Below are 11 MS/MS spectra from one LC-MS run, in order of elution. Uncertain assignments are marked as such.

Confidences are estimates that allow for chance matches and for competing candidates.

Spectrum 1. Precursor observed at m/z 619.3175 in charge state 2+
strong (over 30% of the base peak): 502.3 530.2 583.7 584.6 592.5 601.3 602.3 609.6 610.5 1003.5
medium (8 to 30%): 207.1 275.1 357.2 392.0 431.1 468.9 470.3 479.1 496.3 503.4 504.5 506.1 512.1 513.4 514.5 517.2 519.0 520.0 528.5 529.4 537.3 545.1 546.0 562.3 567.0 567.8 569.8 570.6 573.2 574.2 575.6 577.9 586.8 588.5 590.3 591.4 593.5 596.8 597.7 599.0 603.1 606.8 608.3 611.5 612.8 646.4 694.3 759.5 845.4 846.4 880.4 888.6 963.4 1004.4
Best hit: SFDEIELEKK
Conf.: very strong
Theoretical neutral mass: 1236.6238 Da | Matched intensity: 26% | Cleavages seen: 6 of 9
Ions assigned: 207.1 = a(2), 275.1 = y(2), 479.1 = b(4), 502.3 = y(8)^2+, 517.2 = y(4), 574.2 = b(5)-18, 610.5 = prec-18^2+, 646.4 = y(5), 759.5 = y(6), 888.6 = y(7), 963.4 = b(8), 1003.5 = y(8), 1004.4 = y(8) 13C

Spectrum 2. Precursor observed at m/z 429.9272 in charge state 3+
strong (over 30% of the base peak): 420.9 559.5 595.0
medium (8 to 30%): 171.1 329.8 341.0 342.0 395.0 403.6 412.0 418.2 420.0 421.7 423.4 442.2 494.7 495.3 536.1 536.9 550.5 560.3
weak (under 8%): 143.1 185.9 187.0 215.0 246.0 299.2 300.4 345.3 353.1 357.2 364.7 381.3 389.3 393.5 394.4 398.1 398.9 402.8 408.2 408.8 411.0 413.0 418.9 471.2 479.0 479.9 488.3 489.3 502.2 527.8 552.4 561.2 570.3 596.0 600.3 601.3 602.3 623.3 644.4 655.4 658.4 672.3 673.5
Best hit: VAEFLKPGVTVK
Conf.: very strong
Theoretical neutral mass: 1286.7598 Da | Matched intensity: 41% | Cleavages seen: 5 of 11
Ions assigned: 143.1 = a(2), 171.1 = b(2), 420.9 = y(8)^2+, 494.7 = y(9)^2+, 550.5 = y(10)-18^2+, 559.5 = y(10)^2+, 595.0 = y(11)^2+, 600.3 = y(6)

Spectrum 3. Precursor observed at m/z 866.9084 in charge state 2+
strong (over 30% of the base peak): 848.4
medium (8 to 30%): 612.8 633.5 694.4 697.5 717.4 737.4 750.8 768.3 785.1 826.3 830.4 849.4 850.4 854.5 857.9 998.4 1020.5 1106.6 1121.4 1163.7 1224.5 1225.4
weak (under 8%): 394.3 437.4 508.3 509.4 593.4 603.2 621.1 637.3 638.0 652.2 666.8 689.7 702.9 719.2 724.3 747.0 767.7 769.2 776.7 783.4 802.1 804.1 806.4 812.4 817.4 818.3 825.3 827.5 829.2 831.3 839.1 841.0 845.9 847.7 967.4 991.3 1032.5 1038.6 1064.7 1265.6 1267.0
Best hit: TMIYPEPGFEHQQR
Conf.: strong
Theoretical neutral mass: 1731.8039 Da | Matched intensity: 23% | Cleavages seen: 5 of 13
Ions assigned: 612.8 = y(10)^2+, 694.4 = y(11)^2+, 697.5 = y(5), 717.4 = b(6)-18, 750.8 = y(12)^2+, 826.3 = y(6)-18, 857.9 = prec-18^2+, 998.4 = y(8), 1224.5 = y(10), 1225.4 = y(10) 13C

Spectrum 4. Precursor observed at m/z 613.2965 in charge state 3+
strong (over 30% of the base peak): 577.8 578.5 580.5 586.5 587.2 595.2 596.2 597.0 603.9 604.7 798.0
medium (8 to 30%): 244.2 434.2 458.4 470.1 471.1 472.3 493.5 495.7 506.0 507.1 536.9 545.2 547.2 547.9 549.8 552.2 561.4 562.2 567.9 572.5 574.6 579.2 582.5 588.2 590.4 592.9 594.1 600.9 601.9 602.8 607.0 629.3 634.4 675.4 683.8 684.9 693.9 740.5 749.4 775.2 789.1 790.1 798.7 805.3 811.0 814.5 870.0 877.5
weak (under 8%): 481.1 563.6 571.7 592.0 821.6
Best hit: VPTSHYEFGANYIDPK
Conf.: strong
Theoretical neutral mass: 1836.8683 Da | Matched intensity: 21% | Cleavages seen: 8 of 15
Ions assigned: 244.2 = y(2), 472.3 = y(4), 481.1 = b(8)^2+, 580.5 = y(15)^3+, 683.8 = b(12)^2+, 740.5 = b(13)^2+, 749.4 = y(6), 798.0 = b(14)^2+, 814.5 = b(7), 821.6 = y(14)^2+, 870.0 = y(15)^2+, 877.5 = y(8)

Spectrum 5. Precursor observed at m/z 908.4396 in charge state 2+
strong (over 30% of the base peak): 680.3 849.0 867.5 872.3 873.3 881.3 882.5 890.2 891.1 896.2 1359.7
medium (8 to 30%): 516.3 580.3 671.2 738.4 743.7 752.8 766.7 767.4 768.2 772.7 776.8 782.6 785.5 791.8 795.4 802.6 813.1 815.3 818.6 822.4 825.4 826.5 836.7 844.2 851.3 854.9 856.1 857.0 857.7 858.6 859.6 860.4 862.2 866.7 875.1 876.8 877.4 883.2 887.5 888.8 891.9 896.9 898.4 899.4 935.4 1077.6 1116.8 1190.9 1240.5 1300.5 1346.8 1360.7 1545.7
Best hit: LETIPGSSESPSDPFPR
Conf.: weak
Ions assigned: 516.3 = y(4), 680.3 = b(7)-18 or y(13)^2+, 767.4 = b(8)-18, 768.2 = b(8)-18 13C, 785.5 = b(8), 815.3 = y(7), 899.4 = prec-18^2+, 1300.5 = b(13), 1359.7 = y(13), 1360.7 = y(13) 13C

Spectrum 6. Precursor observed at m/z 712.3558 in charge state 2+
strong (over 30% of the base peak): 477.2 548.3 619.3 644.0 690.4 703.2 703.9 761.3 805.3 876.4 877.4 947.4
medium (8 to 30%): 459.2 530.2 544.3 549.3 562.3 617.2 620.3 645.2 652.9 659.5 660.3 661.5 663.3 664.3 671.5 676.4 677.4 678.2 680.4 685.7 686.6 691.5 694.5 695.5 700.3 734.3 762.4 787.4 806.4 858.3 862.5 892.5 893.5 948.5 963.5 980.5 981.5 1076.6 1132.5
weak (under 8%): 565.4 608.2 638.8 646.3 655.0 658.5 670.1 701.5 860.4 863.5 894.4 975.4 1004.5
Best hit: VMAM[Oxidation]VWAGSQVTK
Conf.: weak
Could also be: VM[Oxidation]AMVWAGSQVTK (very weak)
The peaks do not settle the modification site.
Ions assigned under the best match: 530.2 = b(5)-18, 544.3 = y(5)-18, 548.3 = b(5), 549.3 = b(5) 13C, 562.3 = y(5), 619.3 = y(6), 620.3 = y(6) 13C, 690.4 = y(7), 691.5 = y(7) 13C, 703.2 = prec-18^2+, 734.3 = b(6), 787.4 = b(7)-18, 805.3 = b(7), 806.4 = b(7) 13C, 862.5 = b(8), 863.5 = b(8) 13C, 876.4 = y(8), 877.4 = y(8) 13C, 975.4 = y(9)

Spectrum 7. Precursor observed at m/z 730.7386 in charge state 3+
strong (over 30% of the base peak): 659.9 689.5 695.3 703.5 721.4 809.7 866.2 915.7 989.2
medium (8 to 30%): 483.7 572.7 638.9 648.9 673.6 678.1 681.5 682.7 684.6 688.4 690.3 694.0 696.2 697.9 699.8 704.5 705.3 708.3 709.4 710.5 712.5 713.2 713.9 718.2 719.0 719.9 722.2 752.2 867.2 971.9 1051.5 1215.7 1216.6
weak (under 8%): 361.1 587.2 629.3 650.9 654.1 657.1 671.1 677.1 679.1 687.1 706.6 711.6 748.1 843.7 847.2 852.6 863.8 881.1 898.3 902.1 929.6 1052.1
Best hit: VNM[Oxidation]VLDNLPLVVPVQRPDR
Conf.: strong
Theoretical neutral mass: 2189.1991 Da | Matched intensity: 37% | Cleavages seen: 9 of 18
Ions assigned: 361.1 = b(3), 483.7 = y(8)^2+, 629.3 = y(11)-18^2+, 638.9 = y(11)^2+, 659.9 = y(17)^3+, 688.4 = b(6), 695.3 = y(12)^2+, 697.9 = y(18)^3+, 752.2 = y(13)^2+, 809.7 = y(14)^2+, 866.2 = y(15)^2+, 915.7 = y(16)^2+, 989.2 = y(17)^2+

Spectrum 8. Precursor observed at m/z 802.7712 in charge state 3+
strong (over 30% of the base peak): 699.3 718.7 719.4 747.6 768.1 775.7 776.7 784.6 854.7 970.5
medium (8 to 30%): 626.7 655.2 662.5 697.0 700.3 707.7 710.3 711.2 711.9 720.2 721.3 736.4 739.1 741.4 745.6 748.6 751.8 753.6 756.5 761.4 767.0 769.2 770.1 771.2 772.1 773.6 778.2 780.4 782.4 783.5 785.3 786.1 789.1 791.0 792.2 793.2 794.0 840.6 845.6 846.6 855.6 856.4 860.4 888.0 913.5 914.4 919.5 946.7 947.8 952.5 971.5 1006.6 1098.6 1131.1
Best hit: GAATYVLHTALGPALGLTPSPEAAK
Conf.: strong
Theoretical neutral mass: 2405.2955 Da | Matched intensity: 34% | Cleavages seen: 6 of 24
Ions assigned: 626.7 = y(13)^2+ or b(13)^2+, 662.5 = b(14)^2+, 699.3 = y(7), 700.3 = y(7) 13C, 718.7 = b(15)^2+, 747.6 = b(16)^2+, 854.7 = b(18)^2+, 913.5 = y(9), 946.7 = b(20)^2+, 970.5 = y(10), 971.5 = y(10) 13C, 1098.6 = b(11)

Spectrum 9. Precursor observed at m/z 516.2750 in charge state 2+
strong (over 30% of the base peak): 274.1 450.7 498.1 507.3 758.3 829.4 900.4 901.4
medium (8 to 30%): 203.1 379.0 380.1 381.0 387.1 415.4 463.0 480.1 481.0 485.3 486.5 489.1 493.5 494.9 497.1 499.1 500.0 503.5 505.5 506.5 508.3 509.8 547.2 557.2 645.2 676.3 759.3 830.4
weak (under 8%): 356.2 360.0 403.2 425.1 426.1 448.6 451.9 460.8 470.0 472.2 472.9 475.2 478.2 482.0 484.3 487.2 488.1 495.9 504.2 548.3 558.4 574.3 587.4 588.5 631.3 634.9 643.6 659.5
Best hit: IEIEC[Carbamidomethyl]IAAL
Conf.: strong
Theoretical neutral mass: 1030.5369 Da | Matched intensity: 50% | Cleavages seen: 6 of 8
Ions assigned: 203.1 = y(2), 274.1 = y(3), 356.2 = b(3), 387.1 = y(4), 485.3 = b(4), 507.3 = prec-18^2+, 547.2 = y(5), 645.2 = b(5), 676.3 = y(6), 758.3 = b(6), 759.3 = b(6) 13C, 829.4 = b(7), 830.4 = b(7) 13C, 900.4 = b(8), 901.4 = b(8) 13C

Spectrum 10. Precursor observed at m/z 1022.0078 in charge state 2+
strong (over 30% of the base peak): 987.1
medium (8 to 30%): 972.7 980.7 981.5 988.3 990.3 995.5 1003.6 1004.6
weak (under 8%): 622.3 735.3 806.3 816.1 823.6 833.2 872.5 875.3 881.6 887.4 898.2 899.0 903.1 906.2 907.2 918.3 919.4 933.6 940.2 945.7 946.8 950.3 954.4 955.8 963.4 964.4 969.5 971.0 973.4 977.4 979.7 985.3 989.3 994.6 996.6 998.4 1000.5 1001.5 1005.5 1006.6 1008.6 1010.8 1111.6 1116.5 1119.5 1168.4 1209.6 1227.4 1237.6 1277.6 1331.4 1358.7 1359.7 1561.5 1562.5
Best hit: VGLYYDNVEALALFDGQR
Conf.: moderate
Ions assigned: 622.3 = y(5), 735.3 = y(6), 806.3 = y(7), 919.4 = y(8), 972.7 = y(17)^2+, 990.3 = y(9), 1119.5 = y(10), 1237.6 = b(11)

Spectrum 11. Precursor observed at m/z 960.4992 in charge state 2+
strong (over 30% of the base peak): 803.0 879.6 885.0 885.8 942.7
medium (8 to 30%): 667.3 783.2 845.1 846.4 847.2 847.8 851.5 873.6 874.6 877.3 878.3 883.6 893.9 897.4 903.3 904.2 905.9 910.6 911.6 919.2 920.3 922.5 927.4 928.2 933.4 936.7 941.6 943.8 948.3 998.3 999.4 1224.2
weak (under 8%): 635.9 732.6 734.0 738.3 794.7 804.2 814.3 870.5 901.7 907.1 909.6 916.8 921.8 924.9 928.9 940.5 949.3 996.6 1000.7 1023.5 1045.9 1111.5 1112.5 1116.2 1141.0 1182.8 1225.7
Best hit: DLSPPWLLFIAENGYGK
Conf.: moderate
Ions assigned: 667.3 = y(6), 738.3 = y(7), 803.0 = y(14)^2+, 846.4 = y(15)^2+, 851.5 = y(8), 922.5 = b(8), 998.3 = y(9), 1111.5 = y(10), 1112.5 = y(10) 13C, 1182.8 = b(10), 1225.7 = a(11)

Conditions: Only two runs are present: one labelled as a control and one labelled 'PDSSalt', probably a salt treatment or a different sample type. The sample was digested using trypsin. Dissociation method: CID. Fragments were measured at unit resolution, so match them within 0.5 m/z.